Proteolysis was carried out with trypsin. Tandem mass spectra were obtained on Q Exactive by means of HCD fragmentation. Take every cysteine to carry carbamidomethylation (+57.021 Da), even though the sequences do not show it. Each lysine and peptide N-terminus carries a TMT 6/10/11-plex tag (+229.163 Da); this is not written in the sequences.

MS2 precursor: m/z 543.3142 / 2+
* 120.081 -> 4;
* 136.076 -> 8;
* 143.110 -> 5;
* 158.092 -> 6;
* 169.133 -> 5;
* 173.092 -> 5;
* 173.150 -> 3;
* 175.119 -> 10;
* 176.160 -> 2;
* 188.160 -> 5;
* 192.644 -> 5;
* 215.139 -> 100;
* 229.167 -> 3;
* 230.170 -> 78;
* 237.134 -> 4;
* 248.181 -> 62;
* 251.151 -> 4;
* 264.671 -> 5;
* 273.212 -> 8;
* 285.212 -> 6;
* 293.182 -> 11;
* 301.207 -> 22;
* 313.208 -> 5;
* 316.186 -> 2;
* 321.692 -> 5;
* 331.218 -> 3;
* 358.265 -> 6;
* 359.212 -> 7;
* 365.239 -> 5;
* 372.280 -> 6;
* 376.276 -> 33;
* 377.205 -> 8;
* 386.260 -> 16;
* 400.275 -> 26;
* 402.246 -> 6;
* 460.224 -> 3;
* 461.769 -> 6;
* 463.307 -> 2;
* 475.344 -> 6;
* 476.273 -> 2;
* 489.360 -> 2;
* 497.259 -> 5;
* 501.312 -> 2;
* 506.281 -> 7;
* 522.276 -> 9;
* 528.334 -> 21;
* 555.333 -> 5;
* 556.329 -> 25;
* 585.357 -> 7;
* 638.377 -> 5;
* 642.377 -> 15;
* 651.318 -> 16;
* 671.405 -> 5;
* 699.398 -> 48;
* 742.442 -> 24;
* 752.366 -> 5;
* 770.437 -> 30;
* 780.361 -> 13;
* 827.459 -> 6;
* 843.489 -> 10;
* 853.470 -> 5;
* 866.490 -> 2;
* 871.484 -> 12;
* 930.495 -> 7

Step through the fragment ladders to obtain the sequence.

The neutral mass calculated from the precursor m/z 543.3142 and charge 2+ is 1084.614 Da.

Take a proton (1.007) as the start and read the b series from the N-terminus:
b1 301.207: +300.200 = A with the terminal +229.16
b2 400.275: +99.068 = V
b3 528.334: +128.059 = Q
b4 585.357: +57.023 = G
b5 642.377: +57.020 = G
b6 699.398: +57.021 = G
b7 770.437: +71.039 = A
b8 871.484: +101.047 = T
From the end of the b ladder to the whole peptide (MH+, less water): 196.13 = a gap that could be P + V

That gives AVQGGGAT[gap 196.13]; these steps do not settle the rest.

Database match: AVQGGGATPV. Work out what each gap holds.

Gap 196.13 -> PV (196.121)
Peptide mass: 1084.608 Da (calculated).

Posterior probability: 90%
Ion assignments: 215.139 (y2+) | 316.186 (y3+) | 301.207 (b1+) | 400.275 (b2+) | 528.334 (b3+) | 585.357 (b4+) | 642.377 (b5+) | 699.398 (b6+) | 770.437 (b7+) | 871.484 (b8+) | 853.470 (b8-H2O+) | 273.212 (a1+) | 372.280 (a2+) | 671.405 (a6+) | 742.442 (a7+) | 843.489 (a8+) | 230.170 (tag ion)